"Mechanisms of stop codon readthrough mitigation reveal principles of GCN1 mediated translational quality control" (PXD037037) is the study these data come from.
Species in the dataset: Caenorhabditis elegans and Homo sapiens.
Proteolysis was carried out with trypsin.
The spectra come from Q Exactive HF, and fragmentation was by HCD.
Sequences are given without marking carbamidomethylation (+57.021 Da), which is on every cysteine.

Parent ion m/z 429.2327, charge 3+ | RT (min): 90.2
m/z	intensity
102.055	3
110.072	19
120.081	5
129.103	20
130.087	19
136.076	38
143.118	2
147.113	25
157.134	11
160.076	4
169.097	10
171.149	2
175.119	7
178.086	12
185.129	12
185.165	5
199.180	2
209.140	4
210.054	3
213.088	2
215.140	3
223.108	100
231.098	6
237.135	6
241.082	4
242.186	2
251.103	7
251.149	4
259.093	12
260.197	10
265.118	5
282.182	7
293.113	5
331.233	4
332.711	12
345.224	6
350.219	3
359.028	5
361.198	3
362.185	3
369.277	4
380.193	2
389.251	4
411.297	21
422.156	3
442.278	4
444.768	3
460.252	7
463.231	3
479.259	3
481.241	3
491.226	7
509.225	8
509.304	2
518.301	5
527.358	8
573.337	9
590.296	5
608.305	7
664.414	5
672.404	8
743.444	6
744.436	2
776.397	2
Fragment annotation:
- immonium E, 102.06
- immonium H, 110.07
- y1-H2O, 129.10
- y1-NH3, 130.09
- immonium Y, 136.08
- y1, 147.11
- internal AL-CO, 157.13
- internal PA, 169.10
- internal AL, 185.13
- internal HV-CO, 209.14
- a2, 223.11
- internal EE-CO, 231.10
- internal HV, 237.14
- internal EE-H2O, 241.08
- y2-H2O, 242.19
- b2, 251.10
- internal IH, 251.15
- internal EE, 259.09
- y2, 260.20
- internal YE-CO, 265.12
- internal PAL, 282.18
- internal YE, 293.11
- y3, 331.23
- y6++, 332.71
- internal IHV, 350.22
- internal EIH-H2O, 362.19
- internal EIH, 380.19
- y7++, 389.25
- internal YEE, 422.16
- y8-H2O++, 444.77
- internal EIHV, 479.26
- y9++, 518.30
- y5, 527.36
- y6, 664.41
Candidate: SYEEIHVPALK
Conf.: 0.99
Modified residues: none
Calculated monoisotopic mass: 1284.6714 Da
Mass error: +3.8 ppm
Cleavages seen: 7 of 10
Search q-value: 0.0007
From protein: U5 small nuclear ribonucleoprotein 200 kDa helicase (snrp-200, Q9U2G0)
Organism: Caenorhabditis elegans
Neutral mass: 1284.676 Da